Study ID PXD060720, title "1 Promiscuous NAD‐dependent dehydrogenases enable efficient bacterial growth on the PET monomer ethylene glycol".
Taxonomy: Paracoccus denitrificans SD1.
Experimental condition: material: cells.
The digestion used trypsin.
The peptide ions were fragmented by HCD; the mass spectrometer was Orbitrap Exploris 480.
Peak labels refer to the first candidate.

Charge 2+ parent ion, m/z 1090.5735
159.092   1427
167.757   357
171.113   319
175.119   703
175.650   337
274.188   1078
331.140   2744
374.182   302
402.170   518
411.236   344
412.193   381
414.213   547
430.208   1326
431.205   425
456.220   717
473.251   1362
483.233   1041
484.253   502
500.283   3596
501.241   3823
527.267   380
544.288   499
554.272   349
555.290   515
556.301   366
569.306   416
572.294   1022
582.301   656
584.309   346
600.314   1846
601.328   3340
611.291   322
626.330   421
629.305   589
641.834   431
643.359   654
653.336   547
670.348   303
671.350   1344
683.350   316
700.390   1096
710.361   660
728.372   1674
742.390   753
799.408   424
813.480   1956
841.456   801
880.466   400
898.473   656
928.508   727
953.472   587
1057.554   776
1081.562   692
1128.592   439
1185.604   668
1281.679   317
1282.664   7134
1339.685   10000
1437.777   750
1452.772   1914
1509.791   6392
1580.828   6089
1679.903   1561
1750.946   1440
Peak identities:
175.119  y1 +R
274.188  y2 +V
500.283  y4 +PE
601.328  y5 +T
813.480  y7 +LV
928.508  y8 +D
1057.554  y9 +E
1128.592  y10 +A
1185.604  y11 +G
1282.664  y12 +P
641.834  y12^2
1339.685  y13 +G
670.348  y13^2
1452.772  y14 +L
1509.791  y15 +G
1580.828  y16 +A
1679.903  y17 +V
1750.946  y18 +A
331.140  b3 +SGW
430.208  b4 +V
501.241  b5 +A
600.314  b6 +V
671.350  b7 +A
728.372  b8 +G
841.456  b9 +L
898.473  b10 +G
584.309  y5-NH3
412.193  b4-H2O
483.233  b5-H2O
582.301  b6-H2O
653.336  b7-H2O
710.361  b8-H2O
880.466  b10-H2O
473.251  a5
643.359  a7
1081.562  p-H2O^2
171.113  VA internal
414.213  GWVA internal
159.092  imm(W)
Match: SGWVAVAGLGPGAEDLVTPEVR (prob. 99%)
Molecular formula: C97H154N26O31 | Error: +2.3 ppm | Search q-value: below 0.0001 | Source protein: Precorrin-3 methyltransferase (Pden_2536, A1B529) | Position in protein: 2-23 | Protein's organism: Paracoccus denitrificans | Residues the ladder does not order: S1-W3, L16-V17, P19-E20